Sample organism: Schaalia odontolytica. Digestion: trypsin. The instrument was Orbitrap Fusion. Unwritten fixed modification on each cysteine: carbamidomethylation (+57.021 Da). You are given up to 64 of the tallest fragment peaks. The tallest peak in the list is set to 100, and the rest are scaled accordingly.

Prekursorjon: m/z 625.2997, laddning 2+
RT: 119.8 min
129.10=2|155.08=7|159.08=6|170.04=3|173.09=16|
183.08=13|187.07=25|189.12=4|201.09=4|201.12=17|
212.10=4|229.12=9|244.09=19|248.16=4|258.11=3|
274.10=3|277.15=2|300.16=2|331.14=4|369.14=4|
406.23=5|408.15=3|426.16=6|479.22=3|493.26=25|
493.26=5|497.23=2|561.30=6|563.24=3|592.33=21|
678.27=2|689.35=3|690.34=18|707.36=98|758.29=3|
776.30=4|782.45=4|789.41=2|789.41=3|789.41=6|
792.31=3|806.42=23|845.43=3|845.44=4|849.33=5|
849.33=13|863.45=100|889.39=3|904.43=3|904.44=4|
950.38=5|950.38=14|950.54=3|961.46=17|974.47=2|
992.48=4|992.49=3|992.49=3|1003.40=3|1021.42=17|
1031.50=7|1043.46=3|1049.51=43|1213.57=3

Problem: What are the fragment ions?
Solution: 129.10 = y1-H2O, 159.08 = internal GT, 173.09 = a2, 183.08 = b2-H2O, 187.07 = internal GE, 201.09 = b2, 244.09 = internal GEG, 248.16 = y2, 258.11 = b3, 369.14 = b4-H2O, 406.23 = y4, 426.16 = b5-H2O, 493.26 = y5, 592.33 = y6, 689.35 = y7-H2O, 707.36 = y7, 806.42 = y8, 845.44 = y9-H2O, 863.45 = y9, 974.47 = y10-H2O, 992.49 = y10, 1031.50 = y11-H2O, 1049.51 = y11

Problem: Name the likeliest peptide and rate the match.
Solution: EAGEGVDVSGTTK
Estimated confidence: 99%

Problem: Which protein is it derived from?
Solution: Large ribosomal subunit protein uL3 (rplC, A0A0V8RY32), residues 113 to 125.

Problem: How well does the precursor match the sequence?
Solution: Theoretical m/z 625.2990; mass error +1.2 ppm.

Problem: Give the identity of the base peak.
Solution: m/z 863.45 represents y9, namely the last 9 residues (GVDVSGTTK), charge 1+.

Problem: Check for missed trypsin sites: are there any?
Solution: None present.